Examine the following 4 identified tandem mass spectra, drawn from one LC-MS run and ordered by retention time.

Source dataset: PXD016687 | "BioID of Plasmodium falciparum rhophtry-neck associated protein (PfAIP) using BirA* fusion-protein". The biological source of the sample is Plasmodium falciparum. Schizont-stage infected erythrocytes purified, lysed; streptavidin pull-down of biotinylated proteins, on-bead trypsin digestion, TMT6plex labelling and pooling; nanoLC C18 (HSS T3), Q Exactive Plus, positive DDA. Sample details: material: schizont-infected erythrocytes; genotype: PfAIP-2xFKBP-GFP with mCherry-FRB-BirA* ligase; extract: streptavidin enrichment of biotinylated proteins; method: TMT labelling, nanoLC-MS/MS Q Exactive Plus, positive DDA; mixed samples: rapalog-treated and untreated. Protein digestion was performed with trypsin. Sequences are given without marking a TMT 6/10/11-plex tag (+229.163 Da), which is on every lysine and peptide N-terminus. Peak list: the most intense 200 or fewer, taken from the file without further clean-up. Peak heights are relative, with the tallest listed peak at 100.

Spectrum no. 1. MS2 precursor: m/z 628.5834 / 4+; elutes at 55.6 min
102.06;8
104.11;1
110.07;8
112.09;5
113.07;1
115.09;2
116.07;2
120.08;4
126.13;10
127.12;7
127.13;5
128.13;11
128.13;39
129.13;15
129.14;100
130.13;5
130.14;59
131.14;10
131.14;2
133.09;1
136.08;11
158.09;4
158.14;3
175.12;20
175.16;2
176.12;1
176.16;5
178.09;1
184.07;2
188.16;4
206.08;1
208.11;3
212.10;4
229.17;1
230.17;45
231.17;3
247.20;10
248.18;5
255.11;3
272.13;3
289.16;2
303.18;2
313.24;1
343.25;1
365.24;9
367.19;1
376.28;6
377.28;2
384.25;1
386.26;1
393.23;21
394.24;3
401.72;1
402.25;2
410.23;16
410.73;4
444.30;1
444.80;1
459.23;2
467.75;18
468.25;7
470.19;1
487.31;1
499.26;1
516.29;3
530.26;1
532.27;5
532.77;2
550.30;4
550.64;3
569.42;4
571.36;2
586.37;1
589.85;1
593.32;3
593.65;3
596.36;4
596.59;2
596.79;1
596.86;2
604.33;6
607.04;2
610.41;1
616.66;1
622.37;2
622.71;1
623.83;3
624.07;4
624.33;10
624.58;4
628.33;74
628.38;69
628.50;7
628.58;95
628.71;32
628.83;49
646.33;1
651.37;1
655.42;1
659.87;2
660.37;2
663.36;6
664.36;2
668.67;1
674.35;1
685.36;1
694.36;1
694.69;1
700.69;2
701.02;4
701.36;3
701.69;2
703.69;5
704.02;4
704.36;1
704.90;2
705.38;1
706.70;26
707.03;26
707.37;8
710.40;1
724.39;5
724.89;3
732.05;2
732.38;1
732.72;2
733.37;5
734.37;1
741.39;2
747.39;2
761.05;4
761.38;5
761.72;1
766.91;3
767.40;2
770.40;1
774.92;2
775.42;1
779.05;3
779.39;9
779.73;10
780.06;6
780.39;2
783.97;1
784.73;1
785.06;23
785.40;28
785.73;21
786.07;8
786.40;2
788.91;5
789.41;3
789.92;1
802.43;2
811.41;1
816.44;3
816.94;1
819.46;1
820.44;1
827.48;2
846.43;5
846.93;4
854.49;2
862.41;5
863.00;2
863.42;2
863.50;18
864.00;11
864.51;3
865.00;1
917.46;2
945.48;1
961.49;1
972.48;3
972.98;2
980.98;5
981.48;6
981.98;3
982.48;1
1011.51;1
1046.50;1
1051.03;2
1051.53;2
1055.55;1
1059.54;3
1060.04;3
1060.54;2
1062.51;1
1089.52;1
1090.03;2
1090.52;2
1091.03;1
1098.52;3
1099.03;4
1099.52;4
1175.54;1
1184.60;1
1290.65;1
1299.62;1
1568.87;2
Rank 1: YPNEEVKEEDRFNLNR with an M+1 precursor (confidence 99%)
Theoretical neutral mass: 2509.2967 Da
Share of listed intensity explained: 67%
Protein: Merozoite surface protein P38 (PFS38, Q8I423)
What each peak is:
imm. E	102.06
imm. R-NH3	112.09
imm. F	120.08
tag reporter	126.13
tag reporter	127.12
tag reporter	127.13
tag reporter	128.13
tag reporter	128.13
tag reporter	129.13
tag reporter	129.14
tag reporter	130.13
tag reporter	130.14
tag reporter	131.14
tag reporter	131.14
imm. Y	136.08
y1-NH3	158.09
y1	175.12
y1 isotope	176.12
int. PN	212.10
whole tag	230.17
whole tag isotope	231.17
y2-NH3	272.13
y2	289.16
a1	365.24
b1	393.23
b1 isotope	394.24
y6-NH3^2	401.72
y3	402.25
y6^2	410.23
y6^2 isotope	410.73
y7-NH3^2	459.23
y7^2	467.75
y7^2 isotope	468.25
int. PNEE	470.19
int. KE	487.31
y4-NH3	499.26
y4	516.29
y8^2	532.27
y8^2 isotope	532.77
y11^3	550.30
y11^3 isotope	550.64
int. EVK	586.37
y12^3	593.32
y12^3 isotope	593.65
y9^2	596.79
b3	604.33
b11^3	616.66
precursor-H2O^4	623.83
precursor-NH3^4	624.07
precursor-NH3^4 isotope	624.33
precursor-NH3^4 2nd isotope	624.58
precursor^4	628.33
precursor^4 isotope	628.58
precursor^4 2nd isotope	628.83
y5-NH3	646.33
b7-NH3^2	651.37
b7^2	659.87
b7^2 isotope	660.37
y5	663.36
y5 isotope	664.36
y14^3	674.35
b13^3	703.69
b13^3 isotope	704.02
b13^3 2nd isotope	704.36
a4	705.38
y15^3	706.70
y15^3 isotope	707.03
y15^3 2nd isotope	707.37
b8^2	724.39
b8^2 isotope	724.89
b4	733.37
b4 isotope	734.37
b14^3	741.39
y10-NH3^2	766.91
y10-NH3^2 isotope	767.40
b9^2	788.91
b9^2 isotope	789.41
b9^2 2nd isotope	789.92
y6-NH3	802.43
y11-NH3^2	816.44
y11-NH3^2 isotope	816.94
y6	819.46
b10^2	846.43
b10^2 isotope	846.93
b5	862.41
b5 isotope	863.42
y7-NH3	917.46
y13-NH3^2	945.48
b6	961.49
y8-NH3	1046.50
y15-NH3^2	1051.03
y15-NH3^2 isotope	1051.53
y15^2	1059.54
y15^2 isotope	1060.04
y15^2 2nd isotope	1060.54
y9-NH3	1175.54

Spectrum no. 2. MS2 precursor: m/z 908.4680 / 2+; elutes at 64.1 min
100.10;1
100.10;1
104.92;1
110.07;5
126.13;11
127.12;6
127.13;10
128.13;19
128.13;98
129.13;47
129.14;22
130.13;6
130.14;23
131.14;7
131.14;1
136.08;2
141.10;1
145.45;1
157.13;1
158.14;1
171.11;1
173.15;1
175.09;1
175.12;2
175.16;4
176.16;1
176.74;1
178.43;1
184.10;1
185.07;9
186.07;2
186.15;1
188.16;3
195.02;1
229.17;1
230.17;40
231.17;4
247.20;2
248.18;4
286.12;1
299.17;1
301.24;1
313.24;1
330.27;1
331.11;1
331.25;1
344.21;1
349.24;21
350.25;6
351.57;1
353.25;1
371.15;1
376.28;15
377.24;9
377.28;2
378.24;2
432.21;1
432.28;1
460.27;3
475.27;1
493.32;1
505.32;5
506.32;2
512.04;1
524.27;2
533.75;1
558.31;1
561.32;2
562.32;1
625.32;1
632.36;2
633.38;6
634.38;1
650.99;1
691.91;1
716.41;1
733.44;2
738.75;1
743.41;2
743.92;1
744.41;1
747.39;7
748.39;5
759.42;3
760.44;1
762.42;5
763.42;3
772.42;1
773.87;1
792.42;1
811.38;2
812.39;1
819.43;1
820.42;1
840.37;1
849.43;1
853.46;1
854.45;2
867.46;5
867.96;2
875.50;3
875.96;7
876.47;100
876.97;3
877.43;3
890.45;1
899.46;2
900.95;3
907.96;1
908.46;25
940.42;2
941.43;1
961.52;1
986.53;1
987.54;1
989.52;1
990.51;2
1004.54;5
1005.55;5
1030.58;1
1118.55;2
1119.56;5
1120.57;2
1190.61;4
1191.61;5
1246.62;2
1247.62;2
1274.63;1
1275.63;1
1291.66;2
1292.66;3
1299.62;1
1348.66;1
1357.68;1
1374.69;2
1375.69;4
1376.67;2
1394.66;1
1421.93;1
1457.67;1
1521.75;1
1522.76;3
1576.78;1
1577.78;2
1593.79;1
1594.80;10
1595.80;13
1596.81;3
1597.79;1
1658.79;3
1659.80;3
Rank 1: FM[+15.9949]TADEIEQEK with an M+1 precursor (confidence 99%)
Theoretical neutral mass: 1813.9174 Da
Share of listed intensity explained: 82%
Protein: Chromodomain-helicase-DNA-binding protein 1 homolog, putative (PF3D7_1023900, Q8IJG6)
What each peak is:
tag reporter	126.13
tag reporter	127.12
tag reporter	127.13
tag reporter	128.13
tag reporter	128.13
tag reporter	129.13
tag reporter	129.14
tag reporter	130.13
tag reporter	130.14
tag reporter	131.14
tag reporter	131.14
whole tag	230.17
whole tag isotope	231.17
a1	349.24
a1 isotope	350.25
y1	376.28
b1	377.24
y1 isotope	377.28
b1 isotope	378.24
b2-CH4SO	460.27
y2	505.32
y2 isotope	506.32
b2	524.27
b3-CH4SO	561.32
b3-CH4SO isotope	562.32
b3	625.32
b4-CH4SO	632.36
y3	633.38
y3 isotope	634.38
b5-CH4SO	747.39
b5-CH4SO isotope	748.39
y4	762.42
y4 isotope	763.42
b5	811.38
b5 isotope	812.39
y5	875.50
precursor-CH4SO^2	875.96
precursor-CH4SO^2 isotope	876.47
precursor-CH4SO^2 2nd isotope	876.97
precursor-NH3^2	899.46
precursor^2	907.96
precursor^2 isotope	908.46
b6	940.42
b6 isotope	941.43
y6-H2O	986.53
y6-H2O isotope	987.54
b7-CH4SO	989.52
b7-CH4SO isotope	990.51
y6	1004.54
y6 isotope	1005.55
b8-CH4SO	1118.55
y7	1119.56
y7 isotope	1120.57
y8	1190.61
y8 isotope	1191.61
b9-CH4SO	1246.62
b9-CH4SO isotope	1247.62
y9-NH3	1274.63
y9-NH3 isotope	1275.63
y9	1291.66
y9 isotope	1292.66
y10-CH4SO	1374.69
y10-CH4SO isotope	1375.69

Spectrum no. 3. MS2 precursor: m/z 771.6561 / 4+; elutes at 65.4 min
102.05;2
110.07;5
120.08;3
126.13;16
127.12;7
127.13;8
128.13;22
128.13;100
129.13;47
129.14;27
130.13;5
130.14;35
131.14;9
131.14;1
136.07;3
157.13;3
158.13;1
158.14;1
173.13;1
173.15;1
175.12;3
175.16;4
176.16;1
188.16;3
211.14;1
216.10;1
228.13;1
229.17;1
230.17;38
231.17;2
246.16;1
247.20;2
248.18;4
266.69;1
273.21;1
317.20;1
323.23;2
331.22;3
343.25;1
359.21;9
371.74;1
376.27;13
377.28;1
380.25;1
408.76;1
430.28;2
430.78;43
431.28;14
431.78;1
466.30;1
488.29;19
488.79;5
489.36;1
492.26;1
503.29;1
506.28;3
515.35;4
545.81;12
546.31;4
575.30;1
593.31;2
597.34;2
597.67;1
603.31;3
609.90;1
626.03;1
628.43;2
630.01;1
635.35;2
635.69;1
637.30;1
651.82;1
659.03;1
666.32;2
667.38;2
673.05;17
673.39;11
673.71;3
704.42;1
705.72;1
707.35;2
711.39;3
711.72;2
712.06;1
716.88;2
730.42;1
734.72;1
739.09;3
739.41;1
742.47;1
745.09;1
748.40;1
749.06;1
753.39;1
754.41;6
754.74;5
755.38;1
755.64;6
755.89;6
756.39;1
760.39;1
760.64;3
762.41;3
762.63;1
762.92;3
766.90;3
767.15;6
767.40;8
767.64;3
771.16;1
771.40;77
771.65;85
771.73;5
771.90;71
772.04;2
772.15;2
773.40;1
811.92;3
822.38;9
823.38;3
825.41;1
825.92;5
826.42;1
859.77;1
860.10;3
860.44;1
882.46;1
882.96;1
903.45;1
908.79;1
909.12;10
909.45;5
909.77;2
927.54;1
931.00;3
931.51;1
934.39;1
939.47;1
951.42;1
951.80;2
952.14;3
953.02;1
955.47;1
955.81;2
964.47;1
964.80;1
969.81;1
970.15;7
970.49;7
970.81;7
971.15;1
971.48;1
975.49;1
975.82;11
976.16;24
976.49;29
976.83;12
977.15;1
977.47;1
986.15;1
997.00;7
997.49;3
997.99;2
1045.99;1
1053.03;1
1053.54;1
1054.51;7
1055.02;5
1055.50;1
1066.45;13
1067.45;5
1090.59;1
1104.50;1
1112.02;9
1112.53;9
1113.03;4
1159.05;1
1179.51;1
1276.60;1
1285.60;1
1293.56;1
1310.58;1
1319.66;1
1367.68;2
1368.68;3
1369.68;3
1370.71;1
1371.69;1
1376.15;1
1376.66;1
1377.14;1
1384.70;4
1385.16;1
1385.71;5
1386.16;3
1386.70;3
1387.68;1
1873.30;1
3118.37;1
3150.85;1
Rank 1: EFSNDEDINKLNDDDTNLRK with an M+1 precursor (confidence 90%)
Theoretical neutral mass: 3081.5823 Da
Share of listed intensity explained: 56%
Protein: ATP-dependent Clp protease regulatory subunit ClpC (PF3D7_1406600, Q8IM28)
What each peak is:
imm. E	102.05
imm. F	120.08
tag reporter	126.13
tag reporter	127.12
tag reporter	127.13
tag reporter	128.13
tag reporter	128.13
tag reporter	129.13
tag reporter	129.14
tag reporter	130.13
tag reporter	130.14
tag reporter	131.14
tag reporter	131.14
int. TN	216.10
int. IN	228.13
whole tag	230.17
whole tag isotope	231.17
y2^2	266.69
y3^2	323.23
a1	331.22
b1	359.21
y4-NH3^2	371.74
y1	376.27
y1 isotope	377.28
y4^2	380.25
y5^2	430.78
y5^2 isotope	431.28
y6^2	488.29
y6^2 isotope	488.79
b2	506.28
y2-NH3	515.35
y7^2	545.81
y7^2 isotope	546.31
b3-H2O	575.30
b3	593.31
y11^3	597.34
y11^3 isotope	597.67
y8^2	603.31
y3-NH3	628.43
y12^3	635.35
y12^3 isotope	635.69
y9-NH3^2	651.82
y13^3	673.05
y13^3 isotope	673.39
b4	707.35
y14^3	711.39
y14^3 isotope	711.72
y14^3 2nd isotope	712.06
y10^2	716.88
y4-NH3	742.47
y15^3	754.41
y15^3 isotope	754.74
precursor-H2O^4	766.90
precursor-NH3^4	767.15
precursor-NH3^4 isotope	767.40
precursor-NH3^4 2nd isotope	767.64
b5	822.38
b5 isotope	823.38
b10^2	825.92
b10^2 isotope	826.42
y18^3	859.77
y18^3 isotope	860.10
y18^3 2nd isotope	860.44
b11^2	882.46
b11^2 isotope	882.96
y19^3	908.79
y19^3 isotope	909.12
b6-NH3	934.39
b12^2	939.47
b6	951.42
b13^2	997.00
b14-NH3^2	1045.99
b14^2	1054.51
b14^2 isotope	1055.02
b7	1066.45
b7 isotope	1067.45
y7	1090.59
b15^2	1112.02
b15^2 isotope	1112.53
b15^2 2nd isotope	1113.03
b8	1179.51
b9	1293.56
y9	1319.66

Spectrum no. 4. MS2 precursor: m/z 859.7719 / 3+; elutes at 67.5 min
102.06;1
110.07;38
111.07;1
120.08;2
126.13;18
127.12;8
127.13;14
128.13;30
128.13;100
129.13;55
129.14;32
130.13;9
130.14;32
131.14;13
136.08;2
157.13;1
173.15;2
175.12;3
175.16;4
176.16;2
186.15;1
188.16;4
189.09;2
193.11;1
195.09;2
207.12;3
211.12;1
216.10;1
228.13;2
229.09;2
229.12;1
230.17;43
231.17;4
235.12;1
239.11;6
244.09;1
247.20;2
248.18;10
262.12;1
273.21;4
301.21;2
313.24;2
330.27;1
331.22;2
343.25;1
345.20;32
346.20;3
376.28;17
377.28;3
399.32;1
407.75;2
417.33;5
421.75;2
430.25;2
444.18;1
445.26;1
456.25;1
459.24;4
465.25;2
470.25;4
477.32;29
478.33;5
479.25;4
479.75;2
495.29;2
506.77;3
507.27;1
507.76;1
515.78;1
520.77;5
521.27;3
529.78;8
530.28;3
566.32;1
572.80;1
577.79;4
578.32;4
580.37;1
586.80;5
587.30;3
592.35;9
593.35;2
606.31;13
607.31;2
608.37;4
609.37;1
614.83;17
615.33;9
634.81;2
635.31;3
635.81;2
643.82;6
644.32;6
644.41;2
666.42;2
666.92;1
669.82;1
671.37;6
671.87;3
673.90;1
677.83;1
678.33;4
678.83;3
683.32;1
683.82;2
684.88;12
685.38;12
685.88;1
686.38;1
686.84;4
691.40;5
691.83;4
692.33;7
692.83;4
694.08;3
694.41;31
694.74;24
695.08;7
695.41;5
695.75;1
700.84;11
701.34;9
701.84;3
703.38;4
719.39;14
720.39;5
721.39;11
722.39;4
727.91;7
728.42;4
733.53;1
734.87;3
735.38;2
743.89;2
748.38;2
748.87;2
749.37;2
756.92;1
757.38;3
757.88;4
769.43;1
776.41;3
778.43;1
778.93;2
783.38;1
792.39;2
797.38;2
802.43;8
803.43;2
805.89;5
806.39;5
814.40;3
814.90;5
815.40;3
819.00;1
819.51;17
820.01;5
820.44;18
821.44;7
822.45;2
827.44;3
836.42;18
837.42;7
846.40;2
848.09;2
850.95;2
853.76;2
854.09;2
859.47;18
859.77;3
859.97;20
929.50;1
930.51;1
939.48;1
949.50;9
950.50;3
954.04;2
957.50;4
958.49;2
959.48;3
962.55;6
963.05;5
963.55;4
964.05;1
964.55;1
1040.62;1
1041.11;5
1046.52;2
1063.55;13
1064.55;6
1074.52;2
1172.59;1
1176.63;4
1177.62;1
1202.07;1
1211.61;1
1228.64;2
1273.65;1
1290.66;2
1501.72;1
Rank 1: N[+0.9840]NFITHTNNNLNIDEDTK with an M+1 precursor (confidence 90%)
Theoretical neutral mass: 2575.2920 Da
Share of listed intensity explained: 69%
Protein: Uncharacterized protein (PF3D7_0704300, A0A143ZVW7)
What each peak is:
imm. E	102.06
imm. H	110.07
imm. H isotope	111.07
imm. F	120.08
tag reporter	126.13
tag reporter	127.12
tag reporter	127.13
tag reporter	128.13
tag reporter	128.13
tag reporter	129.13
tag reporter	129.14
tag reporter	130.13
tag reporter	130.14
tag reporter	131.14
int. TH-CO	211.12
int. TN	216.10
int. NL	228.13
int. NN	229.09
int. ID	229.12
whole tag	230.17
whole tag isotope	231.17
int. TH	239.11
int. NF	262.12
b1	345.20
b1 isotope	346.20
y1	376.28
y1 isotope	377.28
int. TNNN	444.18
b2	459.24
b6-H2O^2	470.25
y2	477.32
y2 isotope	478.33
b6^2	479.25
b6^2 isotope	479.75
b7-H2O^2	520.77
b7-H2O^2 isotope	521.27
b7^2	529.78
b7^2 isotope	530.28
b8-H2O^2	577.79
a3	578.32
b8^2	586.80
b8^2 isotope	587.30
y3	592.35
y3 isotope	593.35
b3	606.31
b3 isotope	607.31
b9-H2O^2	634.81
b9-NH3^2	635.31
b9-NH3^2 isotope	635.81
b9^2	643.82
b9^2 isotope	644.32
a4	691.40
b10-H2O^2	691.83
b10-NH3^2	692.33
b10-NH3^2 isotope	692.83
b10^2	700.84
b10^2 isotope	701.34
b10^2 2nd isotope	701.84
y4-H2O	703.38
b4	719.39
b4 isotope	720.39
y4	721.39
y4 isotope	722.39
b11-H2O^2	748.38
b11-NH3^2	748.87
b11-NH3^2 isotope	749.37
b11^2	757.38
b11^2 isotope	757.88
b5-H2O	802.43
b5-H2O isotope	803.43
b12-NH3^2	805.89
b12-NH3^2 isotope	806.39
b12^2	814.40
b12^2 isotope	814.90
b12^2 2nd isotope	815.40
b5	820.44
b5 isotope	821.44
b5 2nd isotope	822.45
y5	836.42
y5 isotope	837.42
precursor-NH3^3	853.76
precursor-NH3^3 isotope	854.09
a6	929.50
a6 isotope	930.51
y6	949.50
y6 isotope	950.50
b6	957.50
b6 isotope	958.49
y7-NH3	1046.52
y7	1063.55
y7 isotope	1064.55
b8	1172.59
y8	1176.63
y8 isotope	1177.62
y9-NH3	1273.65
y9	1290.66
y11-NH3	1501.72